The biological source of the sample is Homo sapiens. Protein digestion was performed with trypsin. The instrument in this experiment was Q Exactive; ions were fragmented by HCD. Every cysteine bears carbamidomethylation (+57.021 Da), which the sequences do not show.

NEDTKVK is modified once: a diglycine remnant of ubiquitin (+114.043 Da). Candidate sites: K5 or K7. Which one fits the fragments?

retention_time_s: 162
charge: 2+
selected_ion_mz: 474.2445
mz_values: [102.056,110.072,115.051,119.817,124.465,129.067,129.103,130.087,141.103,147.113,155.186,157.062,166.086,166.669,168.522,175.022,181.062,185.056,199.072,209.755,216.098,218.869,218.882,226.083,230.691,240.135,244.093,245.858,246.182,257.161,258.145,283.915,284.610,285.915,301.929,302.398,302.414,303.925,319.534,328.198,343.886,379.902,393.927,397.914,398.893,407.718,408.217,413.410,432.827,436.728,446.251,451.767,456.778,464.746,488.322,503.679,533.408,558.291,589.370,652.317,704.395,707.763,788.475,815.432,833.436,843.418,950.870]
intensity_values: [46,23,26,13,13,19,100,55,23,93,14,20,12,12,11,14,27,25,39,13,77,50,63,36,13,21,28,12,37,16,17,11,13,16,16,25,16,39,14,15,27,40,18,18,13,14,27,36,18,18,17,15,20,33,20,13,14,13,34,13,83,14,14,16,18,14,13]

On the basis of y1 at 147.113 and y2 at 246.182, the site that fits is K5, not K7. The site is K5: NEDTK(gg)VK.

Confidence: 0.99
What each peak is: 102.056 (imm. E), 129.103 (y1-18), 130.087 (y1-17), 147.113 (y1), 216.098 (a2), 226.083 (b2-18), 244.093 (b2), 246.182 (y2), 408.217 (y6-18^2+), 488.322 (y3), 558.291 (int(DTK(gg)V)), 589.370 (y4), 704.395 (y5), 815.432 (y6-18), 833.436 (y6)